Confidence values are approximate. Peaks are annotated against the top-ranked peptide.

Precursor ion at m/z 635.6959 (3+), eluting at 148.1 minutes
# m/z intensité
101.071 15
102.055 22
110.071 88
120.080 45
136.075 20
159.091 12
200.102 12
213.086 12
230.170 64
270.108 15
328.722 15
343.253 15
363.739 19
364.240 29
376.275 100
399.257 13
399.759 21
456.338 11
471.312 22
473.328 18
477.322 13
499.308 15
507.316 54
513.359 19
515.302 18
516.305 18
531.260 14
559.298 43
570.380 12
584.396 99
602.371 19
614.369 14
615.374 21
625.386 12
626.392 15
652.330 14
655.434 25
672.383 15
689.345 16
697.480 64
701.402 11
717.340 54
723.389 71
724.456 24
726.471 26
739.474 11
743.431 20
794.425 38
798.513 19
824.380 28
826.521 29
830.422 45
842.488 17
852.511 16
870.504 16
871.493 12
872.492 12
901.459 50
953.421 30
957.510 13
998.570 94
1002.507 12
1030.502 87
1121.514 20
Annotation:
ion	m/z
y1	376.275
y2	507.316
y4	723.389
y5	794.425
b3	471.312
b4	584.396
b5	697.480
b6	826.521
b8	998.570
immonium E	102.055
whole tag	230.170
Possible sequences:
1) [TMT6plex]-ALGLLEN[Deamidated]GLASEMK[TMT6plex], 0.95
PTMs: a TMT 6/10/11-plex tag on the N-terminus, deamidation on N7 and a TMT 6/10/11-plex tag on K14; Theoretical neutral mass: 1904.0694 Da; Error: -1.9 ppm; Intensity explained: 36%; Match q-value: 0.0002; Protein match: Barttin CLCNK type accessory subunit beta (BSND, A0ABI7ZR43); Stretches of unproven order: A1-G3, N7-G8, S11-E12

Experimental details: The sample was taken from Felis catus. Recorded for this sample: material: kidney cortex. Cleavage enzyme: trypsin. The mass spectrometer was Orbitrap Fusion Lumos.